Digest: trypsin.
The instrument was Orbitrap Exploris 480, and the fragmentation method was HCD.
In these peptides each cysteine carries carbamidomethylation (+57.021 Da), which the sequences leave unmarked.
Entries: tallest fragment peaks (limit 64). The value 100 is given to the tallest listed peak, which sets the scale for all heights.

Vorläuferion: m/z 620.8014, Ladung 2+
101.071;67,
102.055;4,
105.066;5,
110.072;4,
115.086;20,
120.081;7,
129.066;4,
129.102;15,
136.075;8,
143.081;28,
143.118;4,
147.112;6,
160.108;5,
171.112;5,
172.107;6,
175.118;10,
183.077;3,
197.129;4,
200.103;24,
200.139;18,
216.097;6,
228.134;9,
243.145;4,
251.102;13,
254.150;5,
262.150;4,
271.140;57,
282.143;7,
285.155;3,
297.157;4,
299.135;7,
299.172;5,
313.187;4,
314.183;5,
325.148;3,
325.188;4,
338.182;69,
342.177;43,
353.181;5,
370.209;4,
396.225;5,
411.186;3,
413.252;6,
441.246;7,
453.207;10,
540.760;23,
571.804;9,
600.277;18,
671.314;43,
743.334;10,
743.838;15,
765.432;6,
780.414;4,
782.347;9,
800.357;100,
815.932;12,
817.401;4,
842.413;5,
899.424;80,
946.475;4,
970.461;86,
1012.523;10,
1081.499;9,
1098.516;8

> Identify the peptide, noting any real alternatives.
AAQAVEAFDYR - firm

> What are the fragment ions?
y1	175.118
y2	338.182
y3	453.207
y4	600.277
y5	671.314
y6	800.357
y7	899.424
y8	970.461
y9	1098.516
b2	143.081
b3	271.140
b4	342.177
b5	441.246
y6-H2O	782.347
y9-NH3	1081.499
y9-H2O(2+)	540.760
b4-NH3	325.148
a2	115.086
a3	243.145
a4	314.183
a5	413.252
internal-AV-CO	143.118
internal-AV	171.112
internal-AQ-CO	172.107
internal-AQ	200.103
internal-QAV	299.172
internal-AQAV	370.209
Imm-Q	101.071
Imm-E	102.055
Imm-F	120.081
Imm-Y	136.075

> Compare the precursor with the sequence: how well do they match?
Calculated m/z: 620.8015; error: -0.1 ppm.

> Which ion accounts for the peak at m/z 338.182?
m/z 338.182: y2, the last 2 residues (YR), charge 1+.

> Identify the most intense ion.
The ion y6 accounts for m/z 800.357: the last 6 residues (EAFDYR), charge 1+.

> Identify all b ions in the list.
b2, b3, b4 and b5.